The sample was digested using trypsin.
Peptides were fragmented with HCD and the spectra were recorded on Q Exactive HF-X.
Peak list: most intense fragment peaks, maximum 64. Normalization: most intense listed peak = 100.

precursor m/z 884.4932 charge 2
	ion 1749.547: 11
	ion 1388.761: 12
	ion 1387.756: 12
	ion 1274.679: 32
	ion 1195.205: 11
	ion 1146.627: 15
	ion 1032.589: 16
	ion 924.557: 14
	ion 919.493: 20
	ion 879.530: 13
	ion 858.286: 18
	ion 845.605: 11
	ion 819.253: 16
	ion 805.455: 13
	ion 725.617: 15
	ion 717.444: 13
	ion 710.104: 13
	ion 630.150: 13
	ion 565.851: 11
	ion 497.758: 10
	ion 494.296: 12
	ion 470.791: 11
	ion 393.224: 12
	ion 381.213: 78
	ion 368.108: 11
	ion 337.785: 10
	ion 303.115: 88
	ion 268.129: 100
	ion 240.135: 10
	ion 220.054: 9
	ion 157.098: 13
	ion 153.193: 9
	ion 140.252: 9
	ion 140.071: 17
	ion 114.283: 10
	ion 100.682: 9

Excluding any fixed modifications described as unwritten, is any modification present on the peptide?
Yes, as follows: acetylation on the N-terminus.

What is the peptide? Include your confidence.
[+42.0106]-PQLLQNINGIIEAFR (confidence 0.99)

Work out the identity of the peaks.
[(140.071, "b1"), (240.135, "a2"), (268.129, "b2"), (381.213, "b3"), (393.224, "y3"), (494.296, "b4"), (805.455, "y7"), (919.493, "y8"), (1032.589, "y9"), (1146.627, "y10"), (1274.679, "y11"), (1387.756, "y12"), (1388.761, "y12+i")]

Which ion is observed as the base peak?
Identity of m/z 268.129: b2 - the first 2 residues (PQ), charge 1+.